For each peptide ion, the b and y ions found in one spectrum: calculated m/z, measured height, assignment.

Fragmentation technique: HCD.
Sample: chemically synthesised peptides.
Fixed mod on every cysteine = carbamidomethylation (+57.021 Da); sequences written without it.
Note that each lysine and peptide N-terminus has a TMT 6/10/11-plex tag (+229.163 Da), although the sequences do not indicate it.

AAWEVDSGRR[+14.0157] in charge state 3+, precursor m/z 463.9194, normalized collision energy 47
189.135 78 y1
201.632 3 y3²⁺
245.148 56 y4²⁺
301.207 68 b1
302.662 2 y5²⁺
352.196 4 y6²⁺
372.244 100 b2
402.257 1 y3
416.717 1 y7²⁺
489.289 7 y4
509.757 2 y8²⁺
545.275 2 y9²⁺
558.324 30 b3
604.316 2 y5
687.366 15 b4
901.462 1 b6

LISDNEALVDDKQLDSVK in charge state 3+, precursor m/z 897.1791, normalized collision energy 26
343.254 21 b1
376.276 24 y1
456.338 19 b2
475.344 3 y2
543.370 4 b3
562.376 64 y3
638.405 100 y7²⁺
658.397 25 b4
677.403 6 y4
695.919 66 y8²⁺
753.432 8 y9²⁺
790.487 5 y5
802.967 6 y10²⁺
859.509 6 y11²⁺
886.496 11 b12²⁺
895.027 10 y12²⁺
901.483 7 b6
918.546 4 y6
950.525 7 b13²⁺
972.520 4 b7
1007.067 7 b14²⁺
1016.570 22 y14²⁺
1064.581 43 b15²⁺
1085.604 4 b8
1108.097 3 b16²⁺
1117.599 13 y16²⁺
1157.631 8 b17²⁺
1174.141 9 y17²⁺
1184.672 4 b9
1299.699 7 b10
1414.726 9 b11

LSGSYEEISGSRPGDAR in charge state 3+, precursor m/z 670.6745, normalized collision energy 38
175.119 9 y1
246.156 100 y2
343.254 7 b1
430.286 3 b2
487.308 2 b3
508.268 4 y10²⁺
515.257 8 y5
572.789 3 y11²⁺
574.340 6 b4
737.403 5 b5
748.383 4 b12²⁺
790.869 1 y15²⁺
834.385 5 y16²⁺
866.446 7 b6
882.934 60 b15²⁺
918.452 2 b16²⁺
995.488 9 b7